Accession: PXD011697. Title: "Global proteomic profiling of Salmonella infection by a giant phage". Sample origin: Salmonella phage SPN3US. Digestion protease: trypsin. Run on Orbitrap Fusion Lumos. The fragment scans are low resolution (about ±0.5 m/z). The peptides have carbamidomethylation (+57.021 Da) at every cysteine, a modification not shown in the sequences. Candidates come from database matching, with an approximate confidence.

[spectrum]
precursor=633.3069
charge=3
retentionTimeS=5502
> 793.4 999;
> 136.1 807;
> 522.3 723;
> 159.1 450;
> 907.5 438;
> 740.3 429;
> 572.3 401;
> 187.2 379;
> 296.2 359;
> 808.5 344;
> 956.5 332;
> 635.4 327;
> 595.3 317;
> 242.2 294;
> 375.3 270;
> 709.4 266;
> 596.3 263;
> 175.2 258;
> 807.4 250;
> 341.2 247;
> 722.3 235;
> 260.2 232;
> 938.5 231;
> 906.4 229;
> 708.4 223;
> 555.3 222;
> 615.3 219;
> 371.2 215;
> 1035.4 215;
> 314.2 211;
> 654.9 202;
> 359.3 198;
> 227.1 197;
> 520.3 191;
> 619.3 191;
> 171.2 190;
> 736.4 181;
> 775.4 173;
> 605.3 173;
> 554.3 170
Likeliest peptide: N[Deamidated]GVSNVPSWYGTLFAER - 80%; or NGVSN[Deamidated]VPSWYGTLFAER - 10%
Localization is not certain.
Protein match: Putative HD domain protein (SPN3US_0251, G5DEZ4)
Peak identities (best match): 136.1 [imm Y], 159.1 [imm W], 175.2 [y1+], 341.2 [b4-H2O+], 359.3 [b4+], 375.3 [y3+], 522.3 [y4+], 554.3 [b6-H2O+], 555.3 [b6-NH3+], 572.3 [b6+], 615.3 [y10++], 635.4 [y5+], 654.9 [y11-H2O++], 736.4 [y6+], 775.4 [y7-H2O+], 793.4 [y7+], 938.5 [y8-H2O+], 956.5 [y8+]